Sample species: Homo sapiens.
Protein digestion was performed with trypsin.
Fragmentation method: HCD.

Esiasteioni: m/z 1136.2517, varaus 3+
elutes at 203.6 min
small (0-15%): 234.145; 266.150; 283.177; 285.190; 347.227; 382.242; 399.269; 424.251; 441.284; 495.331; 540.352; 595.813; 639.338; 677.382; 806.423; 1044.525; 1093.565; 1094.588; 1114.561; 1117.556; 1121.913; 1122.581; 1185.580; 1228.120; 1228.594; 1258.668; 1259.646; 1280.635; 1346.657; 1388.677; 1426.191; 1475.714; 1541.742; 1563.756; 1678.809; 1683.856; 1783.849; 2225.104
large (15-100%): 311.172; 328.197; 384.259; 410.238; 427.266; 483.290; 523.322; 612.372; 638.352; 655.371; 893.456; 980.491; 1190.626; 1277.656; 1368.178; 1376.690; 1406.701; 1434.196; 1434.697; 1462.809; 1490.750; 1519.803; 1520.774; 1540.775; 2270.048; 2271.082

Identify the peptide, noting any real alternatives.
[+43.0058]-VGKVIDPVTGKPC[+57.0215]AGTTYLESPLSSETTQLSK
Certainty: 0.99

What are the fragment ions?
234.145 (y(2)); 283.177 (internal GKP); 285.190 (internal GKV); 311.172 (b(3)-NH3); 328.197 (b(3)); 347.227 (y(3)); 399.269 (a(4)); 410.238 (b(4)-NH3); 427.266 (b(4)); 483.290 (internal PVTGK); 523.322 (b(5)-NH3); 540.352 (b(5)); 595.813 (y(11)++); 638.352 (b(6)-NH3); 639.338 (y(12)++); 655.371 (b(6)); 677.382 (y(6)); 806.423 (y(7)); 893.456 (y(8)); 980.491 (y(9)); 1093.565 (y(10)); 1190.626 (y(11)); 1228.120 (y(23)++); 1259.646 (y(12)-H2O); 1277.656 (y(12)); 1368.178 (y(26)-NH3++); 1376.690 (y(26)++); 1388.677 (y(13)-H2O); 1406.701 (y(13)); 1434.196 (y(27)++); 1434.697 (y(27)++ 13C); 1490.750 (y(28)++); 1519.803 (y(14)); 2270.048 (y(21))

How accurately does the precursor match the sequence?
Taking 1136.2519 as the calculated m/z, the error equals -0.1 ppm.

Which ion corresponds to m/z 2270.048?
It is y(21) at m/z 2270.048: the last 21 residues (PCAGTTYLESPLSSETTQLSK), charge 1+.